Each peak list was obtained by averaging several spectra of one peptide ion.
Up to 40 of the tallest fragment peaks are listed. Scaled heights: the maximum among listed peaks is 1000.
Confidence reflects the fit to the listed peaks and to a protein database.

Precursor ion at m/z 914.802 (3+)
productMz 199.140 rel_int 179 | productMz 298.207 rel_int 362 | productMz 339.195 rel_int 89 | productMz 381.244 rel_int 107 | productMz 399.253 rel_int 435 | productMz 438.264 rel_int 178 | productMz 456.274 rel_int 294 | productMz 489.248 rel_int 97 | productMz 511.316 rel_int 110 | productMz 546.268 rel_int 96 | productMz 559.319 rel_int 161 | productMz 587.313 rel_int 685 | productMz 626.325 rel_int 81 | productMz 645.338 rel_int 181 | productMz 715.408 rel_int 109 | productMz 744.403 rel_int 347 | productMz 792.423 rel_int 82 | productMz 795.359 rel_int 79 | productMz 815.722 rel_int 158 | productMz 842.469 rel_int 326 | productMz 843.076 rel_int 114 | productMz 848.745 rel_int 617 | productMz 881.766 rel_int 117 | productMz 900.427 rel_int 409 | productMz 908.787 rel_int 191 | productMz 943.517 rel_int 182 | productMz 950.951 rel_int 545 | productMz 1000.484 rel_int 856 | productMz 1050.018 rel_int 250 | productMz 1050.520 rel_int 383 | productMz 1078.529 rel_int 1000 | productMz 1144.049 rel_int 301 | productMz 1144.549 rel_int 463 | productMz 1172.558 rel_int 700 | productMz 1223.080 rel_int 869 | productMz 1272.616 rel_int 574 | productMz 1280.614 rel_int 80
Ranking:
1. VVVTGMGVVTPLGHDPDEFYNNLLR	99%
Formula: C123H192N32O37S | Share of listed intensity explained: 90% | Backbone bonds with an ion: 13 of 24 | Stretches of unproven order: P11-L12, G13-D15, P16-F19, Y20-R25
Marked peaks:
productMz 199.140 rel_int 179 assignment b2 | productMz 298.207 rel_int 362 assignment b3 | productMz 339.195 rel_int 89 assignment none | productMz 381.244 rel_int 107 assignment b4-18 | productMz 399.253 rel_int 435 assignment b4 | productMz 438.264 rel_int 178 assignment b5-18 | productMz 456.274 rel_int 294 assignment b5 | productMz 489.248 rel_int 97 assignment none | productMz 511.316 rel_int 110 assignment none | productMz 546.268 rel_int 96 assignment none | productMz 559.319 rel_int 161 assignment a6 | productMz 587.313 rel_int 685 assignment b6 | productMz 626.325 rel_int 81 assignment b7-18 | productMz 645.338 rel_int 181 assignment none | productMz 715.408 rel_int 109 assignment none | productMz 744.403 rel_int 347 assignment none | productMz 792.423 rel_int 82 assignment y6 | productMz 795.359 rel_int 79 assignment y13^2+ | productMz 815.722 rel_int 158 assignment y22^3+ | productMz 842.469 rel_int 326 assignment b9 | productMz 843.076 rel_int 114 assignment none | productMz 848.745 rel_int 617 assignment y23^3+ | productMz 881.766 rel_int 117 assignment y24^3+ | productMz 900.427 rel_int 409 assignment y15^2+ | productMz 908.787 rel_int 191 assignment precursor-18^3+ | productMz 943.517 rel_int 182 assignment b10 | productMz 950.951 rel_int 545 assignment y16^2+ | productMz 1000.484 rel_int 856 assignment y17^2+ | productMz 1050.018 rel_int 250 assignment y18^2+ | productMz 1050.520 rel_int 383 assignment y8-18 | productMz 1078.529 rel_int 1000 assignment y19^2+ | productMz 1144.049 rel_int 301 assignment y20^2+ | productMz 1144.549 rel_int 463 assignment y20^2+ M+1 | productMz 1172.558 rel_int 700 assignment y21^2+ | productMz 1223.080 rel_int 869 assignment y22^2+ | productMz 1272.616 rel_int 574 assignment y23^2+ | productMz 1280.614 rel_int 80 assignment y10

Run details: Organism(s): Zea mays. Tandem mass spectra were obtained by CID.